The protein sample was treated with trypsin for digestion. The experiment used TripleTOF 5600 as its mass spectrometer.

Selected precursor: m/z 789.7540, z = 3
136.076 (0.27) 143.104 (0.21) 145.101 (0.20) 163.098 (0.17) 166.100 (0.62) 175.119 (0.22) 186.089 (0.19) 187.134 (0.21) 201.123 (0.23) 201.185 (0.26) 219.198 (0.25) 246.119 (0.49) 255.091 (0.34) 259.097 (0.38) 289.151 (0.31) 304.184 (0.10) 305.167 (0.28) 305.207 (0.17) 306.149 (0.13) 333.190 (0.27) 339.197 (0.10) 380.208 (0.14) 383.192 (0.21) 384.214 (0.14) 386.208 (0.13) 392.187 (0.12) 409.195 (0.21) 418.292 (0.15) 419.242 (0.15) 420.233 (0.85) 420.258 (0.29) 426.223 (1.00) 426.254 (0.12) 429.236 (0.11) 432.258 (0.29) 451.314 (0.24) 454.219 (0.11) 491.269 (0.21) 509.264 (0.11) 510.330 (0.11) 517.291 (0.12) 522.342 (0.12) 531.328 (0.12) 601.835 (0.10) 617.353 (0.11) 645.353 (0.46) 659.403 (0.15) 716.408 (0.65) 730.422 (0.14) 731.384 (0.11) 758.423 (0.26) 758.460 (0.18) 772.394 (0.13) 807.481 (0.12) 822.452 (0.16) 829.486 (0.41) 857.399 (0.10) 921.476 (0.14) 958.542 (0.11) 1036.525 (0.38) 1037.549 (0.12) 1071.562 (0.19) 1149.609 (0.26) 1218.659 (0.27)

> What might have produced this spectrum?
[iTRAQ8plex]-DPQLYDLFNQIGQVVSAR
Match probability: 99%

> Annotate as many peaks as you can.
136.076 immonium Y
175.119 y1
333.190 y3
420.233 b1
432.258 y4
517.291 b2
531.328 y5
617.353 a3
645.353 b3
716.408 y7
758.423 b4
829.486 y8
1036.525 b6
1149.609 b7
1218.659 y11